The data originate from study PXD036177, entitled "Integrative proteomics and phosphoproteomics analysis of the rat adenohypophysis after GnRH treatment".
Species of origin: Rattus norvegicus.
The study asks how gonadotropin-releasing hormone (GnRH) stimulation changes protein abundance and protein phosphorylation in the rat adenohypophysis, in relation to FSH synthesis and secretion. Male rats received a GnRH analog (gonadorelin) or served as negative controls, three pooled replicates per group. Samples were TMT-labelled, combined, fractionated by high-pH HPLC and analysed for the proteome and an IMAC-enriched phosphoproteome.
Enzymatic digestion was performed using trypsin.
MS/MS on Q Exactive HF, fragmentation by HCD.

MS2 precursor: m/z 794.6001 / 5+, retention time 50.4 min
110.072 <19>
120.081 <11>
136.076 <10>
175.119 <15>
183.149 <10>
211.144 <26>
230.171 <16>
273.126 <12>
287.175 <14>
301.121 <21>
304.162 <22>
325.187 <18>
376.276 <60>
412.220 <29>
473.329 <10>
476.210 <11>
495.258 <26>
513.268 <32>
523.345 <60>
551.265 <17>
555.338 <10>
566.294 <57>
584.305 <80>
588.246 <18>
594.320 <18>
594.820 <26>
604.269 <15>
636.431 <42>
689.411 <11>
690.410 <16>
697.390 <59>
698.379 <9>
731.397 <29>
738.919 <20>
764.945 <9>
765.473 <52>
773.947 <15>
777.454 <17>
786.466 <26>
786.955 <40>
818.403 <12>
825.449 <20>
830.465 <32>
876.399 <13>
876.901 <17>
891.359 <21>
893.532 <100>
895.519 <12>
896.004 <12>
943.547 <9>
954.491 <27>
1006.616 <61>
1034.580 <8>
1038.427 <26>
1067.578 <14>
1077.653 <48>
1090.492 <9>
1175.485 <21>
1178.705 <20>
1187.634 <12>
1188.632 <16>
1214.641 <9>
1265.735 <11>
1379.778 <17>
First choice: (+229.16)-C(+57.02)VLEVISDSLSK(+229.16)PSPM(+15.99)PVSPEC(+57.02)LETLQGDER with a sodium ion in place of a proton (+21.982 Da) (unlocalised)
Est. probability: 25%
Not ruled out: (+229.16)-C(+57.02)VLEVISDSLSK(+229.16)PSP(+15.99)MPVSPEC(+57.02)LETLQGDER with a sodium ion in place of a proton (+21.982 Da); the site is not settled, 5%; (+229.16)-C(+57.02)VLEVISDSLSK(+229.16)P(+15.99)SPMPVSPEC(+57.02)LETLQGDER plus a sodium ion in place of a proton (+21.982 Da), site not determined, 5%
Same sequence; the site is what is uncertain.
Precursor neutral mass: 3967.964 Da
Ions assigned for the leading candidate:
mz,ion
830.465,b5
731.397,b4
304.162,y2
876.901,y15^2 M+1
230.171,whole tag
175.119,y1
604.269,y5
876.399,y15^2
895.519,b12^2
818.403,y7
476.210,y4
943.547,b6
1214.641,b9-18
1090.492,y19^2